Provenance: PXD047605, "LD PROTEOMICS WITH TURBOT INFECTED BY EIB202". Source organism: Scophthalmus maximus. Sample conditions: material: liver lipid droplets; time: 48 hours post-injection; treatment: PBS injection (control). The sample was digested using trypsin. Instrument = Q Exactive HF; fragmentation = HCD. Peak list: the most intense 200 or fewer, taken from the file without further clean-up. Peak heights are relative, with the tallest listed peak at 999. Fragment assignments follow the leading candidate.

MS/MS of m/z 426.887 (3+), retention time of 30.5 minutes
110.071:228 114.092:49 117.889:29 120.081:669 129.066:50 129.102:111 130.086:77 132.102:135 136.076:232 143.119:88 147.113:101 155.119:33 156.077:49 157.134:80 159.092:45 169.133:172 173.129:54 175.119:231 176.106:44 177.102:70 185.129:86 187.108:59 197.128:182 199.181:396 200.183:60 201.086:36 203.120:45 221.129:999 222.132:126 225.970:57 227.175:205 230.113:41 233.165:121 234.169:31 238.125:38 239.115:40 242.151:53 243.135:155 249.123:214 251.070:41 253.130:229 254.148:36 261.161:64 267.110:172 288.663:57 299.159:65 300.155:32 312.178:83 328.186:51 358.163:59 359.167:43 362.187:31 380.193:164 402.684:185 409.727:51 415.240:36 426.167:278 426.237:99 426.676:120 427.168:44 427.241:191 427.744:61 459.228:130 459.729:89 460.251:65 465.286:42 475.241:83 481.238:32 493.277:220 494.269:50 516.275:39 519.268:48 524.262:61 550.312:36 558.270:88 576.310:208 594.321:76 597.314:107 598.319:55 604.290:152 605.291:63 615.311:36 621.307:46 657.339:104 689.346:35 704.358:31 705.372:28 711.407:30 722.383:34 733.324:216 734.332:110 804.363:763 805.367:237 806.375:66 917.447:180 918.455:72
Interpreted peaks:
- a2, 221.129
- y6, 804.363
- F immonium, 120.081
- internal-LL-CO, 199.181
- y6 isotope, 805.367
- Y immonium, 136.076
- y1, 175.119
- H immonium, 110.071
- y5, 733.324
- b2, 249.123
- internal-LL, 227.175
- y6^2, 402.684
- y7, 917.447
- y4, 604.290
- y7^2, 459.228
- a2 isotope, 222.132
- internal-FL-CO, 233.165
- y5 isotope, 734.332
- y7^2 isotope, 459.729
- internal-LA, 185.129
- y3, 475.241
- y2, 312.178
- internal-LA-CO, 157.134
- y7 isotope, 918.455
- y6 2nd isotope, 806.375
- internal-FL, 261.161
- y4 isotope, 605.291
- internal-LL-CO isotope, 200.183
- y5-H2O^2, 358.163
- y3^2, 238.125
- internal-AE, 201.086
- internal-FL-CO isotope, 234.169
Best hit: TFLLAEEYHR
ID confidence: 0.99
Alternative assignments: none
Calculated monoisotopic mass: 1277.6404 Da; Matched intensity: 56%